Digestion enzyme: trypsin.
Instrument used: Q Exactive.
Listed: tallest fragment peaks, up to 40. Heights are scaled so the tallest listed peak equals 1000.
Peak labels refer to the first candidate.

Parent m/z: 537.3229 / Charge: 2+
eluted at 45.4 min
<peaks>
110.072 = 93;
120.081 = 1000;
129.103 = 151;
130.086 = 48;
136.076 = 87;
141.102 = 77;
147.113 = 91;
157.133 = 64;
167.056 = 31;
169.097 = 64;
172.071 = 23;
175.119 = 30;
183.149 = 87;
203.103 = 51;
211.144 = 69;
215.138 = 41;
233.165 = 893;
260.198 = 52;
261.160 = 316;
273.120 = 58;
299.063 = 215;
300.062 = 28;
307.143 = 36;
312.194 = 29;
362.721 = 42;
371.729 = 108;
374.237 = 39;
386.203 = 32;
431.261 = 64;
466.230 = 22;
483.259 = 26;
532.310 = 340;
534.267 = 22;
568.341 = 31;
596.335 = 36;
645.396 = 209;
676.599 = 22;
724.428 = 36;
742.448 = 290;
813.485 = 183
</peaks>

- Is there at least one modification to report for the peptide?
  Negative.

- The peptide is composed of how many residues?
  A total of 10 residues.

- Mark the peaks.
  120.081 imm F | 129.103 y1-H2O | 130.086 y1-NH3 | 141.102 int(AP-CO) | 147.113 y1 | 169.097 int(AP) | 172.071 int(GN) | 183.149 int(PL-CO) | 211.144 int(PL) | 215.138 int(LT) | 233.165 a2 | 260.198 y2 | 261.160 b2 | 273.120 int(TGN) | 312.194 int(PLT) | 362.721 y7-H2O++ | 371.729 y7++ | 374.237 y3 | 386.203 int(LTGN) | 431.261 y4 | 483.259 int(PLTGN) | 532.310 y5 | 645.396 y6 | 742.448 y7 | 813.485 y8

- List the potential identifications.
  FIAPLTGNLK
Confidence: 0.99

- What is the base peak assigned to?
  The peak at m/z 120.081 is the ion imm F, which here means the immonium ion of phenylalanine.

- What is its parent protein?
  HutD-family protein (TPE_0665, S6A321, Treponema pedis), residues 63 to 72.